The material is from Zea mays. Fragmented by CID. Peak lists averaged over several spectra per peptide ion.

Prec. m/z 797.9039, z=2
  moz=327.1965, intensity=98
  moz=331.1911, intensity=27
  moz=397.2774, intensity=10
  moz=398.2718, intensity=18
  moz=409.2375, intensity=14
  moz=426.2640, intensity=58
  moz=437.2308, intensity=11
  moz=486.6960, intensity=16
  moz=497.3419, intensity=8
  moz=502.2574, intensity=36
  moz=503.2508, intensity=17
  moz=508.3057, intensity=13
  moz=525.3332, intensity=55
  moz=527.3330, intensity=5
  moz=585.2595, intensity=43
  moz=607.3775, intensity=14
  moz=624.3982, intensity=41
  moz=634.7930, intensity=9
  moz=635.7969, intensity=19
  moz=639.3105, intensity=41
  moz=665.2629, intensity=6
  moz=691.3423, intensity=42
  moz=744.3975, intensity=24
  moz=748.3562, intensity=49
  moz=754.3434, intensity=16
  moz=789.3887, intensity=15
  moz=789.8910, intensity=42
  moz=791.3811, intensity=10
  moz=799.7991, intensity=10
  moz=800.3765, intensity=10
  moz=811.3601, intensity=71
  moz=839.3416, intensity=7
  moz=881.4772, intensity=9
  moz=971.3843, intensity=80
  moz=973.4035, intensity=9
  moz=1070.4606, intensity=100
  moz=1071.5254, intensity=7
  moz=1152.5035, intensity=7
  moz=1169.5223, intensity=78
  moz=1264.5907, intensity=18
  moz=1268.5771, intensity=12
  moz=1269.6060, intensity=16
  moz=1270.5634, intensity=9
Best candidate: VNLVVVC[+57.0215]GDHGNPSK (high, 99%)
Chemical formula: C67H111N21O22S
Protein: Sucrose synthase 2 (SUS1, P49036)
Residues: 607-621
Annotated peaks: 1070.4606: y10, 327.1965: b3, 971.3843: y9, 1169.5223: y11, 811.3601: y8, 426.2640: b4, 525.3332: b5, 748.3562: y14^2, 585.2595: y11^2, 691.3423: y13^2, 624.3982: b6, 639.3105: y6, 502.2574: y5, 331.1911: y3, 1264.5907: b12, 398.2718: a4, 754.3434: y7, 789.3887: parent-NH3^2, 607.3775: b6-NH3, 409.2375: b4-NH3, 508.3057: b5-NH3, 1268.5771: y12, 634.7930: y12^2, 497.3419: a5, 1152.5035: y11-NH3